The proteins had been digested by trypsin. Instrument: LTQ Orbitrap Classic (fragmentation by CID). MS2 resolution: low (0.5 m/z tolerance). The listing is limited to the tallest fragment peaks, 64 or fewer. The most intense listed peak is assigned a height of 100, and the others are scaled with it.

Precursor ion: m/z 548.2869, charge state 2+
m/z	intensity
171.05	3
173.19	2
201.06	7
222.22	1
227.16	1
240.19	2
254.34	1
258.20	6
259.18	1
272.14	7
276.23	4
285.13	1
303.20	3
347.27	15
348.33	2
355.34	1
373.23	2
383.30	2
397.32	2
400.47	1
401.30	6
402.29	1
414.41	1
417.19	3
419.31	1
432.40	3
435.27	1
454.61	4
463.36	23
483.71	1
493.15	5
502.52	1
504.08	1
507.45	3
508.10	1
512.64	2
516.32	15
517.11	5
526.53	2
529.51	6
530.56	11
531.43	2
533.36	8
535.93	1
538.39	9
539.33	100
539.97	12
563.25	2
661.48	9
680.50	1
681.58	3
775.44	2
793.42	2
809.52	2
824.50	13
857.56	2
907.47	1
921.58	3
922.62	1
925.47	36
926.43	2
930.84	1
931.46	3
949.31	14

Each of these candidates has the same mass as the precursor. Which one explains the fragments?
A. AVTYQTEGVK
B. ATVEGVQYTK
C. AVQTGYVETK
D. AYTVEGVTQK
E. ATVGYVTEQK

A, sequence AVTYQTEGVK. b and y ions with a match: 14 for A, 8 for B, 7 for C, 4 for D and 5 for E.

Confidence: 99%
Identified fragments: b2 171.05; b3 272.14; y3 303.20; b4-H2O 417.19; y4 432.40; y8²⁺ 463.36; y5-NH3 516.32; y5 533.36; parent-H2O²⁺ 539.33; y6 661.48; y7 824.50; a9 921.58; y8 925.47; y8 M+1 926.43; b9-H2O 931.46; b9 949.31